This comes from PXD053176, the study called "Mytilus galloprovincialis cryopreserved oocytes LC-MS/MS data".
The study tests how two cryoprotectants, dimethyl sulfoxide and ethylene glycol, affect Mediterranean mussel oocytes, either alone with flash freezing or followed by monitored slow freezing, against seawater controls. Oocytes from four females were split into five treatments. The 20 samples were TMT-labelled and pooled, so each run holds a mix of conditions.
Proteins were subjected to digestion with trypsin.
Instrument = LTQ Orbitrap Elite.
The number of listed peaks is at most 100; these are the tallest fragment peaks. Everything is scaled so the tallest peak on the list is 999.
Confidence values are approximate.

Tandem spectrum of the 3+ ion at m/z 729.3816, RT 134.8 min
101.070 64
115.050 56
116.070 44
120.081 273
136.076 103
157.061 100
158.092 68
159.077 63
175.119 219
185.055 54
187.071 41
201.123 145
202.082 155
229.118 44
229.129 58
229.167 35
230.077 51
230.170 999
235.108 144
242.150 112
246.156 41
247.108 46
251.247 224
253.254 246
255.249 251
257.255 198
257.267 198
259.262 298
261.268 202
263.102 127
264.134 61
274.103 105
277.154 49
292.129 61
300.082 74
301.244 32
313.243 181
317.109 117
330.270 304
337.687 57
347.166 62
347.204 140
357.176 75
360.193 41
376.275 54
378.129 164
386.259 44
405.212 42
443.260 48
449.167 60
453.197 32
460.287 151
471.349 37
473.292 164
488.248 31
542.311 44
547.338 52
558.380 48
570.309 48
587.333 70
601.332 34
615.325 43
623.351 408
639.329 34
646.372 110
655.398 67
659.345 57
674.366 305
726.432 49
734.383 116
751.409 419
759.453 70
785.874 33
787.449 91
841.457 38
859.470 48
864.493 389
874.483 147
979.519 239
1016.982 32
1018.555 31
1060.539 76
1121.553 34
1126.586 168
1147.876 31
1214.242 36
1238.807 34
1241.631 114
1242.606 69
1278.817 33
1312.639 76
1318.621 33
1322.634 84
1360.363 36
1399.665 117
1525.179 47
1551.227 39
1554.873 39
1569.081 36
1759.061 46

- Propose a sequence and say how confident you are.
  SNDK[TMT6plex]LSADFDIQYLTAR - 99%

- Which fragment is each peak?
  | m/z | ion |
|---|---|
| 101.070 | immonium Q |
| 120.081 | immonium F |
| 136.076 | immonium Y |
| 158.092 | y1-NH3 |
| 175.119 | y1 |
| 185.055 | b2-NH3 |
| 202.082 | b2 |
| 229.129 | y2-NH3 |
| 230.170 | whole tag |
| 246.156 | y2 |
| 274.103 | internal SAD |
| 300.082 | b3-NH3 |
| 317.109 | b3 |
| 337.687 | b4²⁺ |
| 347.204 | y3 |
| 357.176 | internal DIQ |
| 378.129 | internal DFD |
| 405.212 | internal IQY |
| 443.260 | y4-NH3 |
| 449.167 | internal ADFD |
| 460.287 | y4 |
| 558.380 | internal K[TMT6plex]LS |
| 587.333 | internal NDK[TMT6plex] |
| 623.351 | y5 |
| 646.372 | a4 |
| 674.366 | b4 |
| 734.383 | y6-NH3 |
| 751.409 | y6 |
| 759.453 | a5 |
| 787.449 | b5 |
| 864.493 | y7 |
| 874.483 | b6 |
| 979.519 | y8 |
| 1060.539 | b8 |
| 1126.586 | y9 |
| 1322.634 | b10 |

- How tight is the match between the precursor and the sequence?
  Error in ppm: +0.5 (calculated m/z 729.3812).

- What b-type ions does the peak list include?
  b2, b3, b4, b5, b6, b8 and b10.

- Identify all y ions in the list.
  y1, y2, y3, y4, y5, y6, y7, y8 and y9.

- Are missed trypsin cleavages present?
  Yes, 1: after K4.